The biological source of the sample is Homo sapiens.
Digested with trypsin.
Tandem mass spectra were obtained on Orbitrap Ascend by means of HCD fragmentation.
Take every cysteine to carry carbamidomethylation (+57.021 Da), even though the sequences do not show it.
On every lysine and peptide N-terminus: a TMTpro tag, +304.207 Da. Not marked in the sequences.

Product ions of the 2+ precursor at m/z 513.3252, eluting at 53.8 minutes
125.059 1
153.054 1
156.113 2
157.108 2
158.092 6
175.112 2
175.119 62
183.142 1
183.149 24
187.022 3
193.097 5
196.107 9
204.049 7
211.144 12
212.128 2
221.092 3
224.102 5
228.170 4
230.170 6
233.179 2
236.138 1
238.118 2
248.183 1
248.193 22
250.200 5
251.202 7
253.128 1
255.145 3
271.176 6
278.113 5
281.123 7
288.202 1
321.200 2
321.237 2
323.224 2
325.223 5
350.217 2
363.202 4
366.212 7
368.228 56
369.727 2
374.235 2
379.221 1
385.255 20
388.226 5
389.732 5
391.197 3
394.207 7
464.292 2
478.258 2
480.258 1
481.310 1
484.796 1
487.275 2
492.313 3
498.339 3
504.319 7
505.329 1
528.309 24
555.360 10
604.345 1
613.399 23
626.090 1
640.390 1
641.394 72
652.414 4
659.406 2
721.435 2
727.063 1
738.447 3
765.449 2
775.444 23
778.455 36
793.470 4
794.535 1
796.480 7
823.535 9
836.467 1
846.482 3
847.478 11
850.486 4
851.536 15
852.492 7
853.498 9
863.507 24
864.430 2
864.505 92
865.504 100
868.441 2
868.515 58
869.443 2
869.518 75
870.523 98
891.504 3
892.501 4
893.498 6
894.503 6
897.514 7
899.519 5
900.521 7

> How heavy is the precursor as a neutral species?
Neutral mass: 1024.636 Da; formula: (m/z − 1.00728) × 2.

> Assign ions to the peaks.
175.119 y(1); 288.202 y(2); 385.255 y(3); 498.339 y(4); 555.360 y(5); 652.414 y(6); 374.235 b(1); 528.309 b(3); 641.394 b(4); 738.447 b(5); 851.536 b(6); 157.108 y(1)-18; 158.092 y(1)-17; 271.176 y(2)-17; 368.228 y(3)-17; 481.310 y(4)-17; 613.399 a(4); 823.535 a(6); 504.319 p-18^2

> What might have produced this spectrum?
{"S[Dehydrated]PGLPIR": "90%"}

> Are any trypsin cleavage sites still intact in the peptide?
Zero.

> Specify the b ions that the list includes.
b1, b3, b4, b5 and b6.

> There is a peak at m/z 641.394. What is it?
The m/z 641.394 peak is b(4), meaning the first 4 residues (SPGL), charge 1+.